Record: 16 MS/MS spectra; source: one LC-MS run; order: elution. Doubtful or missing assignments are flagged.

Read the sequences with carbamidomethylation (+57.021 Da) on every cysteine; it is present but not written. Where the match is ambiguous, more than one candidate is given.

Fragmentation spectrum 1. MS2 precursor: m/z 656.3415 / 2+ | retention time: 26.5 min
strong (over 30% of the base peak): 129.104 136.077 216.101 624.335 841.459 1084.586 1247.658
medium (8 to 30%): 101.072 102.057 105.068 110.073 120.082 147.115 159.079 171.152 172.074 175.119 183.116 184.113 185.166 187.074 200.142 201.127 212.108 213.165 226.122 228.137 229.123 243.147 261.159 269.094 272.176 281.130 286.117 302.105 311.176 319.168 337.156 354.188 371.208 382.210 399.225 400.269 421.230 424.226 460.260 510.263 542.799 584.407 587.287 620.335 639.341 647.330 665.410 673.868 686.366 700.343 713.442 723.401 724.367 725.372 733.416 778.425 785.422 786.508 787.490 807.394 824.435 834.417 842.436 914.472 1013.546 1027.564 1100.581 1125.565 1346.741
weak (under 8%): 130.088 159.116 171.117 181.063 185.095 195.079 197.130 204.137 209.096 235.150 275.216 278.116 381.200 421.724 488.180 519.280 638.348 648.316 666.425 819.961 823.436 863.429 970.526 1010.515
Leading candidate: NPSVEVVYYNK
Match probability: 98%
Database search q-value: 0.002; Precursor neutral mass: 1310.668 Da
Peak labels: 147.115 y1 | 261.159 y2 | 424.226 y3 | 587.287 y4 | 686.366 y5 | 785.422 y6 | 914.472 y7 | 1013.546 y8 | 1100.581 y9 | 212.108 b2 | 129.104 y1-18 | 130.088 y1-17 | 243.147 y2-18 | 195.079 b2-17 | 281.130 b3-18 | 184.113 a2 | 647.330 prec-18^2+ | 102.057 imm. E | 136.077 imm. Y

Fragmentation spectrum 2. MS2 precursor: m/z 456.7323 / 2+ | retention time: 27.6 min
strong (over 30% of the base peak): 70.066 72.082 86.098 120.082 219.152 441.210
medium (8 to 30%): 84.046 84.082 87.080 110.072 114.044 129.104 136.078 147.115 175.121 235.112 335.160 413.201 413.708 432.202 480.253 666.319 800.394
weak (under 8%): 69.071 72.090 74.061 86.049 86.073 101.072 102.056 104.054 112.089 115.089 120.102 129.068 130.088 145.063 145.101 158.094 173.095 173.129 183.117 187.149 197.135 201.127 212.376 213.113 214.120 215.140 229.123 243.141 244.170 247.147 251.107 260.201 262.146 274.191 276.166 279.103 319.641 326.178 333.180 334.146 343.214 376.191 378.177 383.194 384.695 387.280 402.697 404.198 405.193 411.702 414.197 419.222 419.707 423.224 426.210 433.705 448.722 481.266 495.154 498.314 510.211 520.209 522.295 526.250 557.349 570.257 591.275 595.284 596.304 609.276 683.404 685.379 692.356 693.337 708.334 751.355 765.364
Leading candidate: FVADFADK
Match probability: 90%
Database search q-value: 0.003; Precursor neutral mass: 911.450 Da
Peak labels: 147.115 y1 | 262.146 y2 | 333.180 y3 | 480.253 y4 | 595.284 y5 | 666.319 y6 | 383.194 y7^2+ | 247.147 b2 | 129.104 y1-18 | 130.088 y1-17 | 219.152 a2 | 334.146 internal ADF | 72.082 imm. V | 84.082 imm. K-17 | 120.082 imm. F

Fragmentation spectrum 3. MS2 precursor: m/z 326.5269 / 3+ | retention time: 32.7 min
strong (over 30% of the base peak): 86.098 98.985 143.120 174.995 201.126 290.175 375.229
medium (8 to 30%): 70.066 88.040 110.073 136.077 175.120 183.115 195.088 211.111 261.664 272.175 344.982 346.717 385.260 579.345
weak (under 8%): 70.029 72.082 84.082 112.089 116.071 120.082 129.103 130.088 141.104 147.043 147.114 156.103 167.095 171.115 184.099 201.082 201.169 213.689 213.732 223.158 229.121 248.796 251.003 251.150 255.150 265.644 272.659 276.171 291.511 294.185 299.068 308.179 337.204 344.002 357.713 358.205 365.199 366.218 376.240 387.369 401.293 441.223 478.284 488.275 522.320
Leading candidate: DLGLGHLPR
Match probability: 99%
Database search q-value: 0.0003; Precursor neutral mass: 976.559 Da
Peak labels: 175.120 y1 | 272.175 y2 | 385.260 y3 | 522.320 y4 | 261.664 y4^2+ | 579.345 y5 | 290.175 y5^2+ | 346.717 y6^2+ | 375.229 y7^2+ | 229.121 b2 | 255.150 y2-17 | 211.111 b2-18 | 88.040 a1 | 201.126 a2 | 143.120 internal LG-28 | 167.095 internal GH-28 | 171.115 internal LG | 195.088 internal GH | 365.199 internal GLGH | 70.066 imm. P | 86.098 imm. L/I | 110.073 imm. H | 112.089 imm. R-17

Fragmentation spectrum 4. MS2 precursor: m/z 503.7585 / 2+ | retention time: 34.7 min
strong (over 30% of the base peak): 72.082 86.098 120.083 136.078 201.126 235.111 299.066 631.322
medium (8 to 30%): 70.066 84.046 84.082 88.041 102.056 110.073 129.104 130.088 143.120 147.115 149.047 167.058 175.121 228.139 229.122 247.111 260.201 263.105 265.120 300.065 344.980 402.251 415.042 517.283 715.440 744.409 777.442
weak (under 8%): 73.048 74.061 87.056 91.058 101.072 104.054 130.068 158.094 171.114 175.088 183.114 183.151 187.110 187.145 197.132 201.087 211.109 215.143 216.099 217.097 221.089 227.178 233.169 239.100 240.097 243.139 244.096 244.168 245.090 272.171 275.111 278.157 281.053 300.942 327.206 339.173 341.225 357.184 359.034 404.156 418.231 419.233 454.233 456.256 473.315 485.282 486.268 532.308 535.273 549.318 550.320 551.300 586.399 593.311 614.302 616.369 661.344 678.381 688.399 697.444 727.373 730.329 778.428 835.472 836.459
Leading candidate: DFLNDNIR
Match probability: 80%
Runners-up: something else, 20%
Precursor neutral mass: 1005.502 Da
Peak labels: 175.121 y1 | 402.251 y3 | 517.283 y4 | 631.322 y5 | 744.409 y6 | 263.105 b2 | 158.094 y1-17 | 614.302 y5-17 | 727.373 y6-17 | 88.041 a1 | 235.111 a2 | 86.098 imm. L/I | 87.056 imm. N | 120.083 imm. F

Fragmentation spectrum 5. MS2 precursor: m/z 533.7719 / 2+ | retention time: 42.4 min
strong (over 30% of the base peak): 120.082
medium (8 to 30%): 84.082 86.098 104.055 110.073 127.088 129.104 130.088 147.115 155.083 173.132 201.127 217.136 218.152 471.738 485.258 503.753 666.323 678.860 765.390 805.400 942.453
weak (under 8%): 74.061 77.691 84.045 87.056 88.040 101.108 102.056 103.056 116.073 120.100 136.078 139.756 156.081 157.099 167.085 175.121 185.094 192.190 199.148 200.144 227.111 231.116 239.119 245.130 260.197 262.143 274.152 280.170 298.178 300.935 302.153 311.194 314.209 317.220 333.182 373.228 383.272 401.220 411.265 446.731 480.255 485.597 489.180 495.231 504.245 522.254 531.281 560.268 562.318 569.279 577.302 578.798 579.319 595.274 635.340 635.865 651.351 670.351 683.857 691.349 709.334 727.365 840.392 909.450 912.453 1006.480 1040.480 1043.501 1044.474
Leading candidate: GPFVADFADK
Match probability: 99%
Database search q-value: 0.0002; Precursor neutral mass: 1065.529 Da
Peak labels: 147.115 y1 | 262.143 y2 | 333.182 y3 | 480.255 y4 | 595.274 y5 | 666.323 y6 | 765.390 y7 | 912.453 y8 | 155.083 b2 | 302.153 b3 | 401.220 b4 | 805.400 b8 | 129.104 y1-18 | 130.088 y1-17 | 569.279 b6-18 | 127.088 a2 | 274.152 a3 | 373.228 a4 | 84.082 imm. K-17 | 88.040 imm. D | 101.108 imm. K | 120.082 imm. F

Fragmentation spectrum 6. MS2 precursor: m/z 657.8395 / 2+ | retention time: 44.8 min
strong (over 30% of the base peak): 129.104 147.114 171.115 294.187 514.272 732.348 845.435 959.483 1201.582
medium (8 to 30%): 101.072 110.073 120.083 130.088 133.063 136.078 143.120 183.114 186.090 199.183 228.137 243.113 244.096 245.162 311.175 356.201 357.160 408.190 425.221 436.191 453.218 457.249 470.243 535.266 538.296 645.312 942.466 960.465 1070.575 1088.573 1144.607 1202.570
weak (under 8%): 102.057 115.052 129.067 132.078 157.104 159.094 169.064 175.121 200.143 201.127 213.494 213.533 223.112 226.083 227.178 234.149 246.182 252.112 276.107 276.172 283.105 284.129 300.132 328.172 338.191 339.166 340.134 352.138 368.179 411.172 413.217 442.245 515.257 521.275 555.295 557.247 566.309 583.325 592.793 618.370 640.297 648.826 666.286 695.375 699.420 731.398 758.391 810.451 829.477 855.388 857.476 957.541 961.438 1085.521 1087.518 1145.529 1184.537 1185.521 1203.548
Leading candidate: IGGQNISMGYFK
Match probability: 99%
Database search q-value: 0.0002; Precursor neutral mass: 1313.664 Da
Peak labels: 147.114 y1 | 294.187 y2 | 457.249 y3 | 514.272 y4 | 645.312 y5 | 732.348 y6 | 845.435 y7 | 959.483 y8 | 1201.582 y11 | 171.115 b2 | 228.137 b3 | 356.201 b4 | 470.243 b5 | 583.325 b6 | 129.104 y1-18 | 130.088 y1-17 | 276.172 y2-18 | 535.266 y9-18^2+ | 1184.537 y11-17 | 338.191 b4-18 | 339.166 b4-17 | 453.218 b5-17 | 566.309 b6-17 | 143.120 a2 | 200.143 a3 | 442.245 a5 | 648.826 prec-18^2+ | 115.052 internal GG | 183.114 internal IS-18 | 186.090 internal GQ | 201.127 internal IS | 243.113 internal QN | 300.132 internal GQN | 352.138 internal MGY | 413.217 internal GQNI | 101.072 imm. Q | 120.083 imm. F | 136.078 imm. Y

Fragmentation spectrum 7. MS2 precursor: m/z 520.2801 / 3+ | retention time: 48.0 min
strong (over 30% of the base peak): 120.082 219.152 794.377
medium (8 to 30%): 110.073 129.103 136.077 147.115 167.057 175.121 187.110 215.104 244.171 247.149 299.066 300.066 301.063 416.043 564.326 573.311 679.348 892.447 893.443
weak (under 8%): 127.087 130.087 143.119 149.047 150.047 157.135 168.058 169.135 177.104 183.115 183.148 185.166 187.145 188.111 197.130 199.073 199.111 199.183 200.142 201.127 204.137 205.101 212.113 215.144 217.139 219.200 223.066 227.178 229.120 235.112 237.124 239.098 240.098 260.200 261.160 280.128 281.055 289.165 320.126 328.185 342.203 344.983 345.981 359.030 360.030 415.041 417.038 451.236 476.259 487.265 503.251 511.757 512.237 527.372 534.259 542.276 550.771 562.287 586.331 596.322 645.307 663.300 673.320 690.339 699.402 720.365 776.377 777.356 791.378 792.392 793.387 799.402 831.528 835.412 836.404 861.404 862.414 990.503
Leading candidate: DVLIQQATQCLNR
Match probability: 70%
Runners-up: something else, 30%
Precursor neutral mass: 1557.818 Da
Peak labels: 175.121 y1 | 289.165 y2 | 562.287 y4 | 690.339 y5 | 791.378 y6 | 862.414 y7 | 990.503 y8 | 215.104 b2 | 328.185 b3 | 673.320 y5-17 | 550.771 y9-18^2+ | 187.110 a2 | 188.111 a2 isotope

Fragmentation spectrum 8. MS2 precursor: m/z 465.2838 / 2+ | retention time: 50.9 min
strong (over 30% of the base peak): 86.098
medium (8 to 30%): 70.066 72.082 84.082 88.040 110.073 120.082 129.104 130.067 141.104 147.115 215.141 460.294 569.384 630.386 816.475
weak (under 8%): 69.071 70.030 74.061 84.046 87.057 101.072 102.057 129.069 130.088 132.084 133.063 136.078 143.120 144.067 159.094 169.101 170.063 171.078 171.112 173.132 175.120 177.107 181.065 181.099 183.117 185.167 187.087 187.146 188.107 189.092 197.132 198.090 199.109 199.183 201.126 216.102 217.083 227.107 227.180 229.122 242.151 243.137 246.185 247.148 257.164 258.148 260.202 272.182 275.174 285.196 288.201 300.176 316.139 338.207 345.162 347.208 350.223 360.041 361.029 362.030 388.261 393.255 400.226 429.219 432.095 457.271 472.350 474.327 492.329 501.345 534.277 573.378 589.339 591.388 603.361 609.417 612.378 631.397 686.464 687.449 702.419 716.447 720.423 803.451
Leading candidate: LEWLLQK
Match probability: 85%
Runners-up: something else, 15%
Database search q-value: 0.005; Precursor neutral mass: 928.553 Da
Peak labels: 147.115 y1 | 275.174 y2 | 388.261 y3 | 501.345 y4 | 816.475 y6 | 243.137 b2 | 429.219 b3 | 129.104 y1-18 | 130.088 y1-17 | 257.164 y2-18 | 258.148 y2-17 | 400.226 y6-17^2+ | 215.141 a2 | 84.046 imm. E-18 | 84.082 imm. K-17 | 86.098 imm. L/I | 101.072 imm. Q | 102.057 imm. E | 159.094 imm. W

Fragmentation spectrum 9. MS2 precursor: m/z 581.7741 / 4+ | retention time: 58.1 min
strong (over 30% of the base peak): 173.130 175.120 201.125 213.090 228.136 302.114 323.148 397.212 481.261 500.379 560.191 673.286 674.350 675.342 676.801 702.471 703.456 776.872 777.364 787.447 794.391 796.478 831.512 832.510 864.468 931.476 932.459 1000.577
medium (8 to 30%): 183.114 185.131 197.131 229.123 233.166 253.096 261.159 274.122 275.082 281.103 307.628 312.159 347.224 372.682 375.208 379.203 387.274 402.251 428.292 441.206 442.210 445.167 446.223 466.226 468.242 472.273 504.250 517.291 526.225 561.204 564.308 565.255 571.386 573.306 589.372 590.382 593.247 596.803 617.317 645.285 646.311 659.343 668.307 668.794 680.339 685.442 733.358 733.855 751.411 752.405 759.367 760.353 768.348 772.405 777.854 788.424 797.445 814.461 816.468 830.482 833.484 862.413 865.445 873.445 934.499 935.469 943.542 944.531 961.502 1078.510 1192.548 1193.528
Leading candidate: FCHDLVSLCNFHNYDNLR
Match probability: 99%
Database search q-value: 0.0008; Precursor neutral mass: 2323.067 Da
Peak labels: 175.120 y1 | 402.251 y3 | 680.339 y5 | 794.391 y6 | 466.226 y7^2+ | 1078.510 y8 | 1192.548 y9 | 676.801 y10^2+ | 776.872 y12^2+ | 445.167 b3 | 560.191 b4 | 673.286 b5 | 777.364 y6-17 | 768.348 y12-17^2+ | 645.285 a5

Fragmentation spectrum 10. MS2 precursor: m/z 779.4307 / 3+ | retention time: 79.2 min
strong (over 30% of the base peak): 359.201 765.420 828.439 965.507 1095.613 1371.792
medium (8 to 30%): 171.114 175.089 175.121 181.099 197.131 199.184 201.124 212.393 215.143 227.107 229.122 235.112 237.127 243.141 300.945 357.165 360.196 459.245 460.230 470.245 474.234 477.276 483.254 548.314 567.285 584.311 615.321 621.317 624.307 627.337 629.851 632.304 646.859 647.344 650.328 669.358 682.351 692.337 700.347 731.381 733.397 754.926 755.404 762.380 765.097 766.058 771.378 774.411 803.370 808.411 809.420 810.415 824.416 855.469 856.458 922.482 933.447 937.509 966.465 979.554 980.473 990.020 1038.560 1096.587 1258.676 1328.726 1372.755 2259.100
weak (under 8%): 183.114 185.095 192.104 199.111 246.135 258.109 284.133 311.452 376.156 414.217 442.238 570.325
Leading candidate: LK(+43.01)RPIELSDYIHPVCLPDK
Match probability: 20%
Runners-up: (+43.01)-LKRPIELSDYIHPVCLPDK, 10%; something else, 70%
Precursor neutral mass: 2335.270 Da
Peak labels for the first candidate: 359.201 y3 | 632.304 y5 | 731.381 y6 | 828.439 y7 | 965.507 y8 | 483.254 y8^2+ | 621.317 y10^2+ | 1095.613 b9 | 548.314 b9^2+ | 1258.676 b10 | 629.851 b10^2+ | 1371.792 b11 | 754.926 b12^2+ | 810.415 y7-18 | 474.234 y8-18^2+ | 414.217 internal YIH | 470.245 internal PVCL

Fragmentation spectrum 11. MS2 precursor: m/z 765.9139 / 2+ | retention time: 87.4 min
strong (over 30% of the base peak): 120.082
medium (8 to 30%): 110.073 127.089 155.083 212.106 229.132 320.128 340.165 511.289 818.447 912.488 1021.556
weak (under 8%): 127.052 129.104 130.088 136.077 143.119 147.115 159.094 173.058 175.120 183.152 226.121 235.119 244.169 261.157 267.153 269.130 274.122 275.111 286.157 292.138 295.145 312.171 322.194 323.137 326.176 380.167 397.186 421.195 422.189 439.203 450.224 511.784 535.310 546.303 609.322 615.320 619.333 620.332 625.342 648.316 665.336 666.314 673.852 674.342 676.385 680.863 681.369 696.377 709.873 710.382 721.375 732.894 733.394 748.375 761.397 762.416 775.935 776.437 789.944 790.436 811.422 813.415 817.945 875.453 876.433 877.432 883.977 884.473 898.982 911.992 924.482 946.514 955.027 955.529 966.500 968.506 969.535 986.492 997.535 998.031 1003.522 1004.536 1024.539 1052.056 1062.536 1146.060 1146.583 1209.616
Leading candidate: LGPGGQPIDANHLNK
Match probability: 99%
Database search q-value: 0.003; Precursor neutral mass: 1529.813 Da
Peak labels: 147.115 y1 | 261.157 y2 | 511.289 y4 | 625.342 y5 | 696.377 y6 | 811.422 y7 | 924.482 y8 | 1021.556 y9 | 680.863 y13^2+ | 129.104 y1-18 | 130.088 y1-17 | 1003.522 y9-18 | 1004.536 y9-17 | 143.119 a2 | 110.073 imm. H | 681.369 y13^2+ isotope

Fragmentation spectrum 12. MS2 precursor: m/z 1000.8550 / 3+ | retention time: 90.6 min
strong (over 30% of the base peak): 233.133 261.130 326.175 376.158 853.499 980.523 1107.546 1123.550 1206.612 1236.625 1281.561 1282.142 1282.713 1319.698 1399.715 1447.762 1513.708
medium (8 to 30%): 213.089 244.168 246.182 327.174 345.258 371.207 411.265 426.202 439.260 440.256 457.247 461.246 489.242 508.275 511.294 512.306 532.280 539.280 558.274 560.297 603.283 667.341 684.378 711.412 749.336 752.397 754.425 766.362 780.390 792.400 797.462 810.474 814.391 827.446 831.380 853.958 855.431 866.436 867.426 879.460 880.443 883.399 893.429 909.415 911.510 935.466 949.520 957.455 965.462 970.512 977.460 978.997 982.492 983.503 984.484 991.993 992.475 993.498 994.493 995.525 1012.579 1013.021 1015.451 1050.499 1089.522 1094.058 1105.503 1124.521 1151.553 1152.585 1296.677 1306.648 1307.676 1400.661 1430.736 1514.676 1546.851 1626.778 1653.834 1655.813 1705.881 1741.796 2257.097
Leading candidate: LPDLPYDYGALEPHINAQIMQLHHSK
Match probability: 90%
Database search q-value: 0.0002; Precursor neutral mass: 2999.543 Da
Peak labels: 371.207 y3 | 880.443 y7 | 1306.648 y11 | 1653.834 y14 | 827.446 y14^2+ | 1094.058 y19^2+ | 1151.553 y20^2+ | 326.175 b3 | 439.260 b4 | 814.391 b7 | 977.460 b8 | 1105.503 b10

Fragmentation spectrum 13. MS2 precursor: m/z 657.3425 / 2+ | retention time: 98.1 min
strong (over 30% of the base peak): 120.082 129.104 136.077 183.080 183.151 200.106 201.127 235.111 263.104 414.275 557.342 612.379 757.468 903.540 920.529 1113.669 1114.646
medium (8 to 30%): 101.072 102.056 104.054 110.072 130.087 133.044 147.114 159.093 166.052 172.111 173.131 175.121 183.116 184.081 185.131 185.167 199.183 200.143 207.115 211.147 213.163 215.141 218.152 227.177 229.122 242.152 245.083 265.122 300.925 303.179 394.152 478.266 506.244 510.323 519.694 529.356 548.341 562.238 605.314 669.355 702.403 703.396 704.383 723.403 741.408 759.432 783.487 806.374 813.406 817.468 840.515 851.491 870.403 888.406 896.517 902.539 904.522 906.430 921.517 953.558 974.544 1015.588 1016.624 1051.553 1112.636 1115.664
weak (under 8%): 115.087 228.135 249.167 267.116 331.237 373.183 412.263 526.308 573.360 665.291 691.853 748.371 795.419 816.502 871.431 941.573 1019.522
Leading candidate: DFMYVELIQR
Match probability: 80%
Runners-up: something else, 20%
Precursor neutral mass: 1312.670 Da
Peak labels: 175.121 y1 | 303.179 y2 | 529.356 y4 | 757.468 y6 | 920.529 y7 | 1051.553 y8 | 263.104 b2 | 394.152 b3 | 235.111 a2 | 101.072 imm. Q | 102.056 imm. E | 104.054 imm. M | 120.082 imm. F | 136.077 imm. Y

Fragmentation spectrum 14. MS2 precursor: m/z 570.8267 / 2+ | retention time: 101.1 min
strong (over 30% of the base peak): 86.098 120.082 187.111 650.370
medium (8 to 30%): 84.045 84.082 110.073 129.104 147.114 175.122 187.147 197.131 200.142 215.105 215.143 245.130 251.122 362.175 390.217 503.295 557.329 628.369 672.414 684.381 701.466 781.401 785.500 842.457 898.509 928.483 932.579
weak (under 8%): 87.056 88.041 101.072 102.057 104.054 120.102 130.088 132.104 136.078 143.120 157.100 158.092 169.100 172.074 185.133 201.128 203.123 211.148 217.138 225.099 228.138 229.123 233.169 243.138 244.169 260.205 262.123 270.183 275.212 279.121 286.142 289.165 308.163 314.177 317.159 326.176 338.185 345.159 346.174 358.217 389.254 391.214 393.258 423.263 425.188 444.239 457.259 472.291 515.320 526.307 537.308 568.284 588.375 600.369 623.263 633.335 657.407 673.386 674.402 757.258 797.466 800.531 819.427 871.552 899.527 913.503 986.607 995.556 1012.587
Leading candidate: EITIFNYLK
Match probability: 90%
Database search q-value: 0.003; Precursor neutral mass: 1139.639 Da
Peak labels: 147.114 y1 | 423.263 y3 | 537.308 y4 | 684.381 y5 | 797.466 y6 | 898.509 y7 | 243.138 b2 | 129.104 y1-18 | 130.088 y1-17 | 326.176 b3-18 | 102.057 a1 | 215.143 a2 | 425.188 internal FNY | 84.045 imm. E-18 | 84.082 imm. K-17 | 86.098 imm. L/I | 87.056 imm. N | 120.082 imm. F | 136.078 imm. Y

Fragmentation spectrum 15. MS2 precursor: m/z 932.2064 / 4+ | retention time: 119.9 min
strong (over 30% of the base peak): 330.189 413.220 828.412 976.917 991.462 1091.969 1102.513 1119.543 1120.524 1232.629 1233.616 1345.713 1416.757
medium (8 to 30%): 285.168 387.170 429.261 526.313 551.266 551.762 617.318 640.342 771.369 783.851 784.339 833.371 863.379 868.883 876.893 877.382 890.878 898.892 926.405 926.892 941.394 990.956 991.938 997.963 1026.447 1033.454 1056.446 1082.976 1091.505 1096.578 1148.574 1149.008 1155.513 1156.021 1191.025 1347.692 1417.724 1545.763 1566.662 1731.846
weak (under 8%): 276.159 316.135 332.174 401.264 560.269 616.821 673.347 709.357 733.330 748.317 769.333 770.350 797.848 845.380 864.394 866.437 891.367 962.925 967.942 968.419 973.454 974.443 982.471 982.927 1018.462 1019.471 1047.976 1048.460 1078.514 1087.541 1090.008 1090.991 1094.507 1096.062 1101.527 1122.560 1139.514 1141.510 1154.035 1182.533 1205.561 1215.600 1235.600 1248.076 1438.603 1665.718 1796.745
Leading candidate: HLSQDTGSPSGMRPWEDLPSQDTGSPSRMRPWK with an M+2 precursor
Match probability: 45%
Runners-up: something else, 55%
Precursor neutral mass: 3724.796 Da (M+2 peak)
Peak labels: 1417.724 y12 | 709.357 y12^2+ | 1545.763 y13 | 997.963 b18^2+ | 1090.008 b20^2+ | 1154.035 b21^2+ | 413.220 y3-17 | 285.168 y4-17^2+

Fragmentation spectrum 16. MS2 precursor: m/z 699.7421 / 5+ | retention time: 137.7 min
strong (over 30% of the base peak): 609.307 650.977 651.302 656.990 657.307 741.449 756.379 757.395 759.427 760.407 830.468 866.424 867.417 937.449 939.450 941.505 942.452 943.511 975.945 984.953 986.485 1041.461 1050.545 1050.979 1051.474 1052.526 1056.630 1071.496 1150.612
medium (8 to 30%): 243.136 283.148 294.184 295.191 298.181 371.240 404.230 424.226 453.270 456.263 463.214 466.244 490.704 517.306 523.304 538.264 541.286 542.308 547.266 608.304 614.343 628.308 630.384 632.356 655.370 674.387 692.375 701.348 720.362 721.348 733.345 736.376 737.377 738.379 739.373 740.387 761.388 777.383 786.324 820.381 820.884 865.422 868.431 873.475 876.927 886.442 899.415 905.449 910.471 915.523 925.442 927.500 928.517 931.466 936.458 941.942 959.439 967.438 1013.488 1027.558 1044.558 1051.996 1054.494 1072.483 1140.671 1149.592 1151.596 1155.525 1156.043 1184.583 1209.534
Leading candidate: SHFTDKETGQEHELIESMPLLEWFANNYK with an M+1 precursor
Match probability: 30%
Runners-up: SHFTDKETGQ(+0.98)EHELIESMPLLEWFANNYK, 25%; something else, 45%
Precursor neutral mass: 3493.674 Da (M+1 peak)
Peak labels for the first candidate: 424.226 y3 | 538.264 y4 | 609.307 y5 | 756.379 y6 | 942.452 y7 | 1071.496 y8 | 1184.583 y9 | 820.381 b14^2+ | 876.927 b15^2+ | 984.953 b17^2+ | 1155.525 b20^2+ | 925.442 y7-17 | 463.214 y7-17^2+ | 975.945 b17-18^2+ | 1041.461 b18-18^2+ | 820.884 b14^2+ isotope

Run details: The origin of the sample is Homo sapiens. Recorded for this sample: strain: HK-2; material: cells; treatment: sodium oxalate. Digestion of the proteins employed trypsin. Data were collected with HCD fragmentation on Q Exactive.